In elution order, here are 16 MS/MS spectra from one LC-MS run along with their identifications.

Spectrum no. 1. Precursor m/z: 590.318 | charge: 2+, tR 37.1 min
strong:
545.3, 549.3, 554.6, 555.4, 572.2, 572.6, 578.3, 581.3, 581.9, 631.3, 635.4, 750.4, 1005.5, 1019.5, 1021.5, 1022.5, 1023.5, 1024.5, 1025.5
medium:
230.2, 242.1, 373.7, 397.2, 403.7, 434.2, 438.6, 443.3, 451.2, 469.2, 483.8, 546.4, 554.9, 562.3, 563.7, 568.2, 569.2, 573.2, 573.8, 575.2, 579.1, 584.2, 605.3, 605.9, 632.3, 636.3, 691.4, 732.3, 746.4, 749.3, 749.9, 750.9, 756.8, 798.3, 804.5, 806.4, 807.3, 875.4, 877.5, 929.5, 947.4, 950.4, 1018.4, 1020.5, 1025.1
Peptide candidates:
1. [TMTpro]-EDSLGAQR [high, 99%]
Monoisotopic mass: 1178.6216 Da
Matched intensity: 30%
Protein: 1D-myo-inositol 2-acetamido-2-deoxy-alpha-D-glucopyranoside deacetylase (mshB, A0A291QEW4)
Taxon: Streptomyces formicae
Peak annotations: 631.3 y6; 746.4 y7; 373.7 y7++; 434.2 b1; 549.3 b2; 636.3 b3; 749.3 b4; 806.4 b5; 877.5 b6; 1005.5 b7; 581.3 prec-H2O++; 632.3 y6 isotope; 807.3 b5 isotope

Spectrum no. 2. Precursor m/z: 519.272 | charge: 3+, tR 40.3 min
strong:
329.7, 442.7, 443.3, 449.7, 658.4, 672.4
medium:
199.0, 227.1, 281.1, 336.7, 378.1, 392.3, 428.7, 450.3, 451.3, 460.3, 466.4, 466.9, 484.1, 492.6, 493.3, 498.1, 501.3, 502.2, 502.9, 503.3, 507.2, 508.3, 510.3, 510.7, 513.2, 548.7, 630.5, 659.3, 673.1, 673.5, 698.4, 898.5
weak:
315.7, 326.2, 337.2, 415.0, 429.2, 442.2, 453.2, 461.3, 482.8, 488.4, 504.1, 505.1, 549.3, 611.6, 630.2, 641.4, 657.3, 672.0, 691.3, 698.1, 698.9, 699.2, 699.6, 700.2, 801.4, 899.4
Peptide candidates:
1. [TMTpro]-SEHPEPDALTR [high, 99%]
Monoisotopic mass: 1554.7963 Da
Matched intensity: 60%
Protein: Malonyl CoA-acyl carrier protein transacylase (KY5_7334, A0A291QLB3)
Taxon: Streptomyces formicae
Peak annotations: 460.3 y4; 672.4 y6; 336.7 y6++; 801.4 y7; 898.5 y8; 449.7 y8++; 392.3 b1; 658.4 b3; 329.7 b3++; 442.7 b5++; 548.7 b7++; 691.3 b10++; 503.3 b2-H2O; 493.3 a2; 461.3 y4 isotope; 504.1 b2-H2O isotope; 659.3 b3 isotope; 899.4 y8 isotope

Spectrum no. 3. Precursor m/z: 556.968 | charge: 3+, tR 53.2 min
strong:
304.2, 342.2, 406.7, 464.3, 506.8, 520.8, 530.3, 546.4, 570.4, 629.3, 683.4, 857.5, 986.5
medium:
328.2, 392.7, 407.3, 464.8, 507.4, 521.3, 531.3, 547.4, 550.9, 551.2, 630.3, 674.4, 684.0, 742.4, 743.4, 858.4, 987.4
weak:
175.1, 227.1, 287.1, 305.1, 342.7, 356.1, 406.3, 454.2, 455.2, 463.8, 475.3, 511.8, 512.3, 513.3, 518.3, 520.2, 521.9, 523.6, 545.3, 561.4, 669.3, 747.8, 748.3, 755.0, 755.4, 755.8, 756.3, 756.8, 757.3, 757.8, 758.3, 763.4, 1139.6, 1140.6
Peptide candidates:
1. [TMTpro]-LGAHEDIVPEER [high, 99%]
Monoisotopic mass: 1667.8803 Da
Matched intensity: 76%
Peak annotations: 175.1 y1; 304.2 y2; 530.3 y4; 629.3 y5; 742.4 y6; 857.5 y7; 986.5 y8; 475.3 b2; 546.4 b3; 342.2 b4++; 406.7 b5++; 464.3 b6++; 520.8 b7++; 1139.6 b8; 570.4 b8++; 511.8 b7-H2O++; 674.4 b10-H2O++; 518.3 a3; 683.4 b10++ or b4; 531.3 y4 isotope; 547.4 b3 isotope; 630.3 y5 isotope; 743.4 y6 isotope; 858.4 y7 isotope; 987.4 y8 isotope; 1140.6 b8 isotope

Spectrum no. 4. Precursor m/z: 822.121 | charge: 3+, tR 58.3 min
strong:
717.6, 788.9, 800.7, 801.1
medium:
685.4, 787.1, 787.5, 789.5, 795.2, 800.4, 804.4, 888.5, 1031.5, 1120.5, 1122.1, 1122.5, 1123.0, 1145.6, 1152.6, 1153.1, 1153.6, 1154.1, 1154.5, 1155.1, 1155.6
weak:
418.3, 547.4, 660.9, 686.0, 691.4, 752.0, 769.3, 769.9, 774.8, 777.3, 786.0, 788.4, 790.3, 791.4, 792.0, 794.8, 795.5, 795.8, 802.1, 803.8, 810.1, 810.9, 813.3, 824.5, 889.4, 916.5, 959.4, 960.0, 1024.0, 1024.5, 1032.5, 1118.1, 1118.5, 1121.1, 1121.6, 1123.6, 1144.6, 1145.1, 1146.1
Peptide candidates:
1. [TMTpro]-IESGPGADIK[TMTpro]PGNNM[Oxidation]ALR [high, 99%]
Monoisotopic mass: 2463.3401 Da
Matched intensity: 20%
Protein: Large ribosomal subunit protein uL2 (rplB, A0A291QE81)
Taxon: Streptomyces formicae
Peak annotations: 888.5 y8; 660.9 y9++; 717.6 y10++; 1024.0 y17++; 418.3 b1; 547.4 b2; 691.4 b4; 916.5 b7; 1031.5 b8; 1144.6 b9; 788.9 b10++; 1145.6 b17++; 889.4 y8 isotope; 1032.5 b8 isotope

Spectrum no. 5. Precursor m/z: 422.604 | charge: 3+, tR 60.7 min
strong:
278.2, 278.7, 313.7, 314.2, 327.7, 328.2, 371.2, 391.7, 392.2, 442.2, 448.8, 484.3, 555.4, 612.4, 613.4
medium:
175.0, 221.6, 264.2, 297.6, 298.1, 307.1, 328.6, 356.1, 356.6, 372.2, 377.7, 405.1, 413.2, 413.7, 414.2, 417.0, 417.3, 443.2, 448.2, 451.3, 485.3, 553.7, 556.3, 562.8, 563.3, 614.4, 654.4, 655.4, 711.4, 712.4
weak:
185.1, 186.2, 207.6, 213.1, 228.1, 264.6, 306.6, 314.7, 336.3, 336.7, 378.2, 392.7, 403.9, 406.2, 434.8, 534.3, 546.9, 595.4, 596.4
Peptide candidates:
1. [TMTpro]-HLVQLPVR [high, 99%]
Monoisotopic mass: 1264.7940 Da
Matched intensity: 54%
Protein: Putative cytochrome P450 (KY5_1426c, A0A291Q4Q3)
Taxon: Streptomyces formicae
Peak annotations: 175.0 y1; 371.2 y3; 484.3 y4; 612.4 y5; 711.4 y6; 356.6 y6++; 413.2 y7++; 442.2 b1; 221.6 b1++; 555.4 b2; 278.2 b2++; 654.4 b3; 327.7 b3++; 391.7 b4++; 448.2 b5++; 417.0 prec-H2O+++; 443.2 b1 isotope; 485.3 y4 isotope; 556.3 b2 isotope; 655.4 b3 isotope

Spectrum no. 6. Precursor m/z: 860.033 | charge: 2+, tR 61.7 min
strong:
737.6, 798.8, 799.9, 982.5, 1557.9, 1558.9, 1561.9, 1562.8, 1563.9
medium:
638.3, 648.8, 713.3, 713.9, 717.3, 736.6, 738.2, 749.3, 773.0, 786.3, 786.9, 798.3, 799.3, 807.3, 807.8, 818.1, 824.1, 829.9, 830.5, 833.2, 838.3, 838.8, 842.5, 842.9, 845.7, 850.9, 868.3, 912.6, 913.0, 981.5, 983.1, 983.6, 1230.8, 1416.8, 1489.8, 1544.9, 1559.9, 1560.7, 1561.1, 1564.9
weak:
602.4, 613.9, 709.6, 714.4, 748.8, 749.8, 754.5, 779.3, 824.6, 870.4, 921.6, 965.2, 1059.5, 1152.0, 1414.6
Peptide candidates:
1. [TMTpro]-K[TMTpro]PSPVLWQR [high, 99%]
Monoisotopic mass: 1718.0489 Da
Matched intensity: 29%
Protein: Secreted protein (KY5_0072c, A0A291Q0D2)
Taxon: Streptomyces formicae
Peak annotations: 602.4 y4; 798.3 y6; 982.5 y8; 737.6 b1; 921.6 b3; 1230.8 b6; 1416.8 b7; 1544.9 b8; 773.0 b8++; 709.6 a1

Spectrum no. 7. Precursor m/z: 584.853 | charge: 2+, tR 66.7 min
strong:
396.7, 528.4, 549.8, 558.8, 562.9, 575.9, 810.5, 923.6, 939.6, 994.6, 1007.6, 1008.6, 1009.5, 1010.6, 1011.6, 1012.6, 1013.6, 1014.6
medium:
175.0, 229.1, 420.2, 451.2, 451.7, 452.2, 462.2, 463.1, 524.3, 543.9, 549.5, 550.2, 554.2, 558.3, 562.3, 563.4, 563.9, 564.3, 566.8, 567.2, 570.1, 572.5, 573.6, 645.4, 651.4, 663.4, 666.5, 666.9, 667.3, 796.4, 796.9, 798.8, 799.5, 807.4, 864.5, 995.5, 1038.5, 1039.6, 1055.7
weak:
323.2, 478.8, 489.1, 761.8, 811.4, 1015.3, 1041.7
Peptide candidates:
1. [TMTpro]-GTVTFLAR [fairly high, 90%]
Monoisotopic mass: 1167.6936 Da
Matched intensity: 19%
Protein: UPF0225 protein KY5_1532c (KY5_1532c, A0A291Q457)
Taxon: Streptomyces formicae
Peak annotations: 175.0 y1; 807.4 y7; 562.3 b3; 663.4 b4; 810.5 b5; 923.6 b6; 994.6 b7; 229.1 y2-NH3; 645.4 b4-H2O; 575.9 prec-H2O++; 811.4 b5 isotope; 995.5 b7 isotope

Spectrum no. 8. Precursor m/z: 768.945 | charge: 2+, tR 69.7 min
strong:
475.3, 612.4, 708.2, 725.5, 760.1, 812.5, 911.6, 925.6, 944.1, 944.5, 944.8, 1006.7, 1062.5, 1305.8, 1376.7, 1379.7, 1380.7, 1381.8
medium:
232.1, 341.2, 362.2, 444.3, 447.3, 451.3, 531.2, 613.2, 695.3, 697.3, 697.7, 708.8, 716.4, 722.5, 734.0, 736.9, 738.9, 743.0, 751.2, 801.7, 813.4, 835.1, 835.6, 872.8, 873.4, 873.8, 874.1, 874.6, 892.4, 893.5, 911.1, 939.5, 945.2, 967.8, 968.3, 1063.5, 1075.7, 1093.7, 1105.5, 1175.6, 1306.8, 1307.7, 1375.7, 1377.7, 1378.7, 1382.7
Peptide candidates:
1. [TMTpro]-GIHLPALSPDGR [high, 99%]
Monoisotopic mass: 1535.8745 Da
Matched intensity: 47%
Protein: TolB protein (KY5_0227c, A0A291Q171)
Taxon: Streptomyces formicae
Peak annotations: 232.1 y2; 444.3 y4; 531.2 y5; 812.5 y8; 925.6 y9; 1062.5 y10; 1175.6 y11; 362.2 b1; 475.3 b2; 612.4 b3; 725.5 b4; 893.5 b6; 1006.7 b7; 1093.7 b8; 1305.8 b10; 1075.7 b8-H2O; 760.1 prec-H2O++; 813.4 y8 isotope; 1063.5 y10 isotope; 1306.8 b10 isotope

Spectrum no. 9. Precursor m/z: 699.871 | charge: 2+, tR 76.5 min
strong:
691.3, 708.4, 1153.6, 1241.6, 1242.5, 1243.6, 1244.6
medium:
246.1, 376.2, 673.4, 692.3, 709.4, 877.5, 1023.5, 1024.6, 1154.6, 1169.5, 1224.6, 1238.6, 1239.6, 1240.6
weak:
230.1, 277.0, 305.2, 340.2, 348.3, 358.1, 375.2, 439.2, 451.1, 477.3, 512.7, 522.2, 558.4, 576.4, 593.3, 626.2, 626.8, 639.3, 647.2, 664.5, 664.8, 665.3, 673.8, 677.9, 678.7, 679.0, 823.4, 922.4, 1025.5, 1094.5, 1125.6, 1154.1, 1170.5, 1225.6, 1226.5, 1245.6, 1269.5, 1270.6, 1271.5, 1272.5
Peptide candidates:
1. [TMTpro]-ATVDWFEAR [high, 99%]
Monoisotopic mass: 1397.7264 Da
Matched intensity: 37%
Protein: Acyl-CoA dehydrogenase (KY5_7969, A0A291QN75)
Taxon: Streptomyces formicae
Peak annotations: 246.1 y2; 375.2 y3; 708.4 y5; 823.4 y6; 922.4 y7; 1023.5 y8; 376.2 b1; 477.3 b2; 576.4 b3; 877.5 b5; 1153.6 b7; 1224.6 b8; 673.4 b4-H2O; 709.4 y5 isotope; 1225.6 b8 isotope

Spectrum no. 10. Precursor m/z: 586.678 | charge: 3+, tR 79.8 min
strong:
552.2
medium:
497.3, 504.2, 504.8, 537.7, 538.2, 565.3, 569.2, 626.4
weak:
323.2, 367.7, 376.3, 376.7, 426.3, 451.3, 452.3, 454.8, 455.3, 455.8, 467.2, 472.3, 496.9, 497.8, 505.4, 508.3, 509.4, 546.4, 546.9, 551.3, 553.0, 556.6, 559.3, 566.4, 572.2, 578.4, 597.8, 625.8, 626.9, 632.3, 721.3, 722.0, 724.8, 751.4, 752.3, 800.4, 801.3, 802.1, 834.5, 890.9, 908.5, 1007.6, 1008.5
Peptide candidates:
1. [TMTpro]-AGYVNVVWGGK[TMTpro] [fairly high, 90%]
Monoisotopic mass: 1757.0121 Da
Matched intensity: 16%
Protein: Putative integrin-like protein (KY5_4223c, A0A291QC08)
Taxon: Streptomyces formicae
Peak annotations: 451.3 y1; 508.3 y2; 565.3 y3; 751.4 y4; 376.3 b1; 908.5 b6; 454.8 b6++; 1007.6 b7; 625.8 b9++; 578.4 b3-H2O; 566.4 y3 isotope; 752.3 y4 isotope; 1008.5 b7 isotope

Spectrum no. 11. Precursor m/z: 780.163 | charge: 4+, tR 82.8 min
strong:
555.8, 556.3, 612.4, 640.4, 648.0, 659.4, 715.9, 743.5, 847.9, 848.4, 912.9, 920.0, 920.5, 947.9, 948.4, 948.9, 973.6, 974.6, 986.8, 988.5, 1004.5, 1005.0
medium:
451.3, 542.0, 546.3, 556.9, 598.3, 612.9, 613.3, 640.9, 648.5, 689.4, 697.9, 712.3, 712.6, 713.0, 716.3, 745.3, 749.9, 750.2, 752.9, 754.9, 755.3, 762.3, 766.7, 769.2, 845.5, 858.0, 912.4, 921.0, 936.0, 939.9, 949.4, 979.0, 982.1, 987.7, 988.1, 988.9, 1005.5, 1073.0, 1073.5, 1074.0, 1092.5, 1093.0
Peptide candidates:
1. [TMTpro]-QLLWQHIAEWNDTPETDK[TMTpro]ER [high, 99%]
Monoisotopic mass: 3116.6176 Da
Matched intensity: 42%
Protein: DUF676 domain-containing protein (KY5_3666, A0A291QB45)
Taxon: Streptomyces formicae
Peak annotations: 640.4 y8++; 754.9 y10++; 847.9 y11++; 912.9 y12++; 948.4 y13++; 1004.5 y14++; 1073.0 y15++; 546.3 b2; 659.4 b3; 845.5 b4; 973.6 b5; 555.8 b6++; 612.4 b7++; 648.0 b8++; 712.6 b9++; 920.0 b12++; 974.6 b5 isotope

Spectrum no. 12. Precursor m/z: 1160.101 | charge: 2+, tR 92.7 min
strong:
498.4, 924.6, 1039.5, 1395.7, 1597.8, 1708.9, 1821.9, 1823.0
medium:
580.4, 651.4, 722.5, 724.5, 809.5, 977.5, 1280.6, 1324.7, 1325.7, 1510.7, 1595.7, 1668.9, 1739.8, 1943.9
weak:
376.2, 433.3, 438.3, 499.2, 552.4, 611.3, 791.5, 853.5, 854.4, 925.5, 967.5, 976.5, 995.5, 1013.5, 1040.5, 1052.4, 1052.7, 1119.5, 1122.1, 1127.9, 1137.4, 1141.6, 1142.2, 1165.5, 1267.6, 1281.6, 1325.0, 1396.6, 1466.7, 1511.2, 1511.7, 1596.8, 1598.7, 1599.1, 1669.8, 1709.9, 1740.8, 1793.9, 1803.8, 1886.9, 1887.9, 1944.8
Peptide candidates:
1. [TMTpro]-AGFAASWGIDDAELIPPER [high, 99%]
Monoisotopic mass: 2318.1868 Da
Matched intensity: 92%
Protein: Dimethylglycine oxidase (KY5_1140, A0A291Q3R3)
Taxon: Streptomyces formicae
Peak annotations: 498.4 y4; 611.3 y5; 724.5 y6; 853.5 y7; 924.6 y8; 1039.5 y9; 1267.6 y11; 1324.7 y12; 1510.7 y13; 1597.8 y14; 1668.9 y15; 1739.8 y16; 1886.9 y17; 1943.9 y18; 376.2 b1; 433.3 b2; 580.4 b3; 651.4 b4; 722.5 b5; 809.5 b6; 995.5 b7; 1165.5 b9; 1280.6 b10; 1395.7 b11; 1466.7 b12; 1595.7 b13; 1708.9 b14; 1821.9 b15; 791.5 b6-H2O; 977.5 b7-H2O; 552.4 a3; 967.5 a7; 499.2 y4 isotope; 925.5 y8 isotope; 1040.5 y9 isotope; 1281.6 b10 isotope; 1396.6 b11 isotope; 1596.8 b13 isotope; 1598.7 y14 isotope; 1669.8 y15 isotope; 1709.9 b14 isotope; 1740.8 y16 isotope; 1823.0 b15 isotope; 1887.9 y17 isotope; 1944.8 y18 isotope

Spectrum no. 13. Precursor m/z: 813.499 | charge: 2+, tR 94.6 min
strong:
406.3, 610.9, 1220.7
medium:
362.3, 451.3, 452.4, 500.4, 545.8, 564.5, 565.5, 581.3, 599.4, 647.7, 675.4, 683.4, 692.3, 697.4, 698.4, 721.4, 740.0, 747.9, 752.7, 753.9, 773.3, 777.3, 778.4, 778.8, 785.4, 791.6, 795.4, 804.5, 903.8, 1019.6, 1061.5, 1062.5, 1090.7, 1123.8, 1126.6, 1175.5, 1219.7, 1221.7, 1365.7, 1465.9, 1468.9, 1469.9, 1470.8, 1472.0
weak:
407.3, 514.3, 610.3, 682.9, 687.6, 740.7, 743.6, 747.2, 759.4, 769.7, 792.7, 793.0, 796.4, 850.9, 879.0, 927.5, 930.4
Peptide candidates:
1. [TMTpro]-TPPVAAVADVLIR [fairly high, 90%]
Monoisotopic mass: 1624.9837 Da
Matched intensity: 40%
Protein: DNA polymerase III delta prime subunit (KY5_4368, A0A291QCZ8)
Taxon: Streptomyces formicae
Peak annotations: 500.4 y4; 785.4 y7; 927.5 y9; 1123.8 y11; 1220.7 y12; 610.9 y12++; 406.3 b1; 1126.6 b9; 804.5 prec-H2O++; 407.3 b1 isotope; 1221.7 y12 isotope

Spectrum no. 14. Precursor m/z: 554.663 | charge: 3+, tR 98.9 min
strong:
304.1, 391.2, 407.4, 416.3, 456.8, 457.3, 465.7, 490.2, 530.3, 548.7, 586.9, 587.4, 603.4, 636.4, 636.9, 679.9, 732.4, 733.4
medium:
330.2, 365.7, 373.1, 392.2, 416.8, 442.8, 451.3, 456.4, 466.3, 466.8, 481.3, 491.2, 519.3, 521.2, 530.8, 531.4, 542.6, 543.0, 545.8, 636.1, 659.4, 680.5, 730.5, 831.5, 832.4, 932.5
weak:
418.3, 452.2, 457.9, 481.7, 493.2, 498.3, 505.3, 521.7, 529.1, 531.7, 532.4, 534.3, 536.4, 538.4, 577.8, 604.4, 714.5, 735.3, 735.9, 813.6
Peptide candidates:
1. [TMTpro]-LLQATVELVSER [high, 99%]
Monoisotopic mass: 1660.9684 Da
Matched intensity: 68%
Protein: Transcriptional regulator, TetR family (KY5_0949, A0A291Q395)
Taxon: Streptomyces formicae
Peak annotations: 304.1 y2; 391.2 y3; 490.2 y4; 603.4 y5; 732.4 y6; 932.5 y8; 418.3 b1; 659.4 b3; 330.2 b3++; 730.5 b4; 365.7 b4++; 465.7 b6++; 530.3 b7++; 586.9 b8++; 636.4 b9++; 679.9 b10++; 456.8 b6-H2O++; 521.2 b7-H2O++; 416.3 y7++ or b5++; 831.5 b5 or y7; 548.7 prec-H2O+++; 392.2 y3 isotope; 491.2 y4 isotope; 604.4 y5 isotope; 733.4 y6 isotope

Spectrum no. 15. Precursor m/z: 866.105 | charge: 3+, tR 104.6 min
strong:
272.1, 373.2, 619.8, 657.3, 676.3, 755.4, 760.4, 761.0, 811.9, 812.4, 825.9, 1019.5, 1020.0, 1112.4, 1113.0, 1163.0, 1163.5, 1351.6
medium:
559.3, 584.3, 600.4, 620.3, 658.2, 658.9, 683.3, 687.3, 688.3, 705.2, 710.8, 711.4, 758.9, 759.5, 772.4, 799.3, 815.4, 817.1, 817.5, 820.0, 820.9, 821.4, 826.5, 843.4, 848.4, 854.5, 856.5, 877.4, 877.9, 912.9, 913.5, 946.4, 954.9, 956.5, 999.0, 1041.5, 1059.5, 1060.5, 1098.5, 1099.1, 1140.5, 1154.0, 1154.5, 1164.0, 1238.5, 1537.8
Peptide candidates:
1. [TMTpro]-AWEYGGQAALSVLEEEWTPR [fairly high, 90%]
Monoisotopic mass: 2595.2930 Da
Matched intensity: 46%
Protein: SWF/SNF family helicase (KY5_0551, A0A291Q1G8)
Taxon: Streptomyces formicae
Peak annotations: 272.1 y2; 373.2 y3; 559.3 y4; 688.3 y5; 817.5 y6; 946.4 y7; 1059.5 y8; 843.4 y15++; 854.5 b4; 1238.5 b9; 1351.6 b10; 676.3 b10++; 1537.8 b12; 825.9 b13++; 954.9 b15++; 1019.5 b16++; 1113.0 b17++; 1163.5 b18++; 799.3 y6-H2O; 1041.5 y8-H2O; 1140.5 y9-H2O; 710.8 b11-H2O++; 760.4 b12-H2O++; 1060.5 y8 isotope

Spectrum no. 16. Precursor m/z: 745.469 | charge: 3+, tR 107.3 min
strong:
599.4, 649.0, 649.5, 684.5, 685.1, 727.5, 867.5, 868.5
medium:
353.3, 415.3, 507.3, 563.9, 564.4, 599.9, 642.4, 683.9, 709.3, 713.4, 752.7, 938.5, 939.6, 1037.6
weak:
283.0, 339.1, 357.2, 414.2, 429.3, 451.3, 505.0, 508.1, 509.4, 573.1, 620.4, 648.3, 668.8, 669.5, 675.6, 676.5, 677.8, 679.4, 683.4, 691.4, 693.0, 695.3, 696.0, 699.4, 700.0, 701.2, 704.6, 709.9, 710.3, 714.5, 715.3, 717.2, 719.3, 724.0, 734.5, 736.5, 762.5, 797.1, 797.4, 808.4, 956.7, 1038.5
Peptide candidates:
1. [TMTpro]-VIGVLAVGLAVAPGAPLTGVR [fairly high, 90%]
Monoisotopic mass: 2233.3847 Da
Matched intensity: 60%
Protein: Butyryl-CoA dehydrogenase (KY5_0786c, A0A291Q2W0)
Taxon: Streptomyces formicae
Peak annotations: 642.4 y6; 713.4 y7; 867.5 y9; 938.5 y10; 1037.6 y11; 956.7 b7; 507.3 b8++; 563.9 b9++; 599.4 b10++; 649.0 b11++; 684.5 b12++; 415.3 y4-NH3; 714.5 y7 isotope; 868.5 y9 isotope; 939.6 y10 isotope; 1038.5 y11 isotope

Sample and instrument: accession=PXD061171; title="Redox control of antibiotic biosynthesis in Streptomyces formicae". Sample: Streptomyces formicae. The study examines how the formicamycin biosynthetic gene cluster in Streptomyces formicae is regulated by its pathway-specific regulators, including the redox-sensitive MarR-family repressor ForJ. Whole-cell proteomics compared wild type with a forJ deletion mutant grown on solid medium, using TMT16plex multiplexing with high-pH reversed-phase fractionation. Conditions of this sample: material: whole-cell biomass; medium: SFM agar; time: 5 days growth. The proteins had been digested by trypsin. Note that the data were acquired on Orbitrap Eclipse with CID fragmentation. Fragment tolerance: 0.5 m/z.